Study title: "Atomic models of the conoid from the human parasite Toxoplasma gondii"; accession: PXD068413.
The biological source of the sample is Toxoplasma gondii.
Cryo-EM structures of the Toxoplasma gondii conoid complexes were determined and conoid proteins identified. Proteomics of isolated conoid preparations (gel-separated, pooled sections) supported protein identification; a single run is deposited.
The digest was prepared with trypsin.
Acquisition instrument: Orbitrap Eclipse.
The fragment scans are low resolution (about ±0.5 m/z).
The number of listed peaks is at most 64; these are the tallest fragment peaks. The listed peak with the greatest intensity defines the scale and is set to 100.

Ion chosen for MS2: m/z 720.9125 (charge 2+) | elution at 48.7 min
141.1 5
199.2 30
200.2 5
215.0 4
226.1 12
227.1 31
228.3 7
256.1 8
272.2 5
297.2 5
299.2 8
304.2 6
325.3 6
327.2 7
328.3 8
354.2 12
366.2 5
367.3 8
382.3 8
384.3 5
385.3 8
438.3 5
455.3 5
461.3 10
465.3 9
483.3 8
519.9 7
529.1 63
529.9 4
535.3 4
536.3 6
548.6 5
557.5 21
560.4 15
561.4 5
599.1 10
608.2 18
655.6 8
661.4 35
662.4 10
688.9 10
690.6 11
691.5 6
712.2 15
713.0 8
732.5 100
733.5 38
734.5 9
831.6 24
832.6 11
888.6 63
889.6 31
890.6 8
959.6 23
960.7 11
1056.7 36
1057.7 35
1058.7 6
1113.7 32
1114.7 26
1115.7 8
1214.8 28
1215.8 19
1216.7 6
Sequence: LLTGPAGVATVNATR [very strong]
Mods: none
Elemental formula: C62H109N19O20
Share of listed intensity explained: 74%
Bond coverage: 10 of 14
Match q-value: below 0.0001
Neutral mass: 1439.810 Da
Order not fixed by the main ion series: N12-R15
Peak identities:
y4: 461.3
y5: 560.4
y6: 661.4
y7: 732.5
y8: 831.6
y9: 888.6
y10: 959.6
y11: 1056.7
y11^2+: 529.1
y12: 1113.7
y12^2+: 557.5
y13: 1214.8
y13^2+: 608.2
b2: 227.1
b3: 328.3
b4: 385.3
y11-H2O^2+: 519.9
y13-H2O^2+: 599.1
y14-H2O^2+: 655.6
b6-H2O: 535.3
a2: 199.2
parent-H2O^2+: 712.2
y5 M+1: 561.4
y6 M+1: 662.4
y7 M+1: 733.5
y8 M+1: 832.6
y9 M+1: 889.6
y10 M+1: 960.7
y12 M+1: 1114.7
y13 M+1: 1215.8